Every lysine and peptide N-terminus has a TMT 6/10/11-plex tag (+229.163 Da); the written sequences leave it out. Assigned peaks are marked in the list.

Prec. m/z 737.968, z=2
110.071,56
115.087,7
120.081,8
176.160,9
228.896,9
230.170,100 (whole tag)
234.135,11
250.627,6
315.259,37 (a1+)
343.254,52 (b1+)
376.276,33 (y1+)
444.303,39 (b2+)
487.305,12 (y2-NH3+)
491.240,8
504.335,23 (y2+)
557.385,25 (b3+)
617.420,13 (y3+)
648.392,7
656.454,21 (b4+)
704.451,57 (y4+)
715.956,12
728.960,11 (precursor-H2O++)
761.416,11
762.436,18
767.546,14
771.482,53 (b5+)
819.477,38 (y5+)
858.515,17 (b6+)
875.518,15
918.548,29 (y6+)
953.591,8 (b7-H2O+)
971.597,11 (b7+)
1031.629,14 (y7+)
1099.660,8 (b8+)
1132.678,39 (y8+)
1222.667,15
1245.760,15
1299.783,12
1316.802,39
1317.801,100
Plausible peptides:
- ITIVDSLQK | firm
Modifications: only the fixed ones | Formula: C61[13C]8H121N13[15N]2O19 | From protein: Ribosomal RNA small subunit methyltransferase G (rsmG, A0AAP8IZT0) | Taxon: Lacticaseibacillus rhamnosus | Neutral mass: 1473.921 Da | Order not fixed by the main ion series: none

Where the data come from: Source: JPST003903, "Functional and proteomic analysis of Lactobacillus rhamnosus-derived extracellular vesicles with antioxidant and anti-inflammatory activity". Organism: Lacticaseibacillus rhamnosus. Sample details: strain: BS-Pro-8 (KCTC 15876BP); material: bacterial vesicles (extracellular vesicles and cell-derived vesicles, pooled); method: TMT 6-plex, nano-LC C18, Orbitrap Exploris 480; tmt channels: extracellular vesicles and cell-derived vesicles. For digestion, trypsin was used. Fragmented by HCD.